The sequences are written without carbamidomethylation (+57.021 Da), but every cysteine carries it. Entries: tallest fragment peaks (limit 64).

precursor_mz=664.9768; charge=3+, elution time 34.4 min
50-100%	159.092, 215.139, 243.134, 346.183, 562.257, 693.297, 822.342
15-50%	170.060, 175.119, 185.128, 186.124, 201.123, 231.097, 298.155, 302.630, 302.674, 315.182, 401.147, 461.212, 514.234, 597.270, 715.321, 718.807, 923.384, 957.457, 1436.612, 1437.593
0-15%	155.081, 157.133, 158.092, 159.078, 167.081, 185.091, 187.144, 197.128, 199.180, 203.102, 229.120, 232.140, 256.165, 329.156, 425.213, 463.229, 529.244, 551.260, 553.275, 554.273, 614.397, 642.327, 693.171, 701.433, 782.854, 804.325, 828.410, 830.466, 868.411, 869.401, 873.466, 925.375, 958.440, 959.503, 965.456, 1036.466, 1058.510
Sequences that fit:
1. IEWKPGMDLTEMTDNGR	very high, 99%
PTMs: none | Chemical formula: C84H133N23O29S2 | Calculated monoisotopic mass: 1991.9081 Da | Mass error: +0.2 ppm | Explained intensity: 68% | Cleavages seen: 12 of 16 | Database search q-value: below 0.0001 | Stretches of unproven order: I1-E2, P5-D8
Ions assigned:
  215.14 a_2
  346.18 y_3
  693.30 y_6
  562.26 y_5
  159.09 W immonium
  243.13 b_2
  822.34 y_7
  401.15 int PGMD
  923.38 y_8
  315.18 int WK
  1436.61 y_13
  461.21 y_4
  175.12 y_1
  957.46 b_8
  231.10 int TE
  514.23 int PGMDL
  718.81 y_13^2+
  201.12 int DL-CO
  203.10 int TE-CO
  804.33 y_7-H2O
  1036.47 y_9
  782.85 y_14^2+
  158.09 y_1-NH3
  155.08 int PG
  329.16 y_3-NH3
  229.12 int DL
  232.14 y_2
Probable co-eluting peptide: LNGHELPSTLPDHLYPPSMQSYR (4+), giving y_3 425.21, b_5 551.26, y_4 553.28, y_8 965.46

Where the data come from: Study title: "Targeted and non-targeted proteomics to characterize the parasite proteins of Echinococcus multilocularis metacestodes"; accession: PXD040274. The sample was taken from Echinococcus multilocularis. Recorded for this sample: material: metacestode vesicle tissue; method: nanoLC C18, Q Exactive, data-dependent label-free. The peptides result from digestion with trypsin. Fragmentation | HCD.